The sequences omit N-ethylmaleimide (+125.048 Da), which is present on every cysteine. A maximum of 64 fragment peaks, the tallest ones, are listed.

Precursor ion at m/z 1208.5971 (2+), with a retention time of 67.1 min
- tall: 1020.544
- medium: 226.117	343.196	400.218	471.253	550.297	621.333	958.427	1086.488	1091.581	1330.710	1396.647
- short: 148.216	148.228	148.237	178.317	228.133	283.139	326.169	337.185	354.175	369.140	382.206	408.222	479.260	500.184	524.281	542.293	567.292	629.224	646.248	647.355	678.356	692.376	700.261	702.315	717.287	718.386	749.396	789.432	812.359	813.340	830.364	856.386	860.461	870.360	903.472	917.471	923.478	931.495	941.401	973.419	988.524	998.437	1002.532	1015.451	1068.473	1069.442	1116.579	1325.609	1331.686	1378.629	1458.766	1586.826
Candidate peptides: {"QQEMEALGAGAPAAAPPAAAAAAGPQV": "99%"}
Theoretical neutral mass: 2415.1853 Da
Backbone bonds with an ion: 12 of 26
Source protein: Hypoxia induced protein conserved region-domain containing protein (FGENESH: predicted gene_3.285, A0A0K3CAR5)
Observed mass: 2415.180 Da
Stretches of unproven order: Q1-E5, G8-A9, P12-A14, P16-A21, P25-V27
Marked peaks: 226.12: int(PQ), 228.13: y2-H2O, 283.14: int(GPQ), 326.17: y3-NH3, 337.19: int(AAPP), 343.20: y3, 354.18: int(AGPQ), 369.14: b3-NH3, 382.21: y4-H2O, 400.22: y4, 408.22: int(PAAAP), 471.25: y5, 479.26: int(PPAAAA), 500.18: b4-NH3, 542.29: y6, 629.22: b5-NH3, 646.25: b5, 700.26: b6-NH3, 717.29: b6, 812.36: b7-H2O, 813.34: b7-NH3, 830.36: b7, 870.36: b8-NH3, 941.40: b9-NH3, 958.43: b9, 1015.45: b10, 1020.54: y12, 1068.47: b11-H2O, 1086.49: b11, 1091.58: y13, 1325.61: b14, 1330.71: y16, 1378.63: b15-H2O, 1396.65: b15, 1458.77: y18, 1586.83: y20

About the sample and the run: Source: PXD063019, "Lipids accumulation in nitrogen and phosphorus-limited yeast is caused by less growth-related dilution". Species in the dataset: Yarrowia lipolytica and Rhodotorula toruloides. Sample details: strain: IFO0880; material: cells; method: label-free data-dependent acquisition, Orbitrap Fusion Lumos. Digestion protease: trypsin. Fragmented by HCD.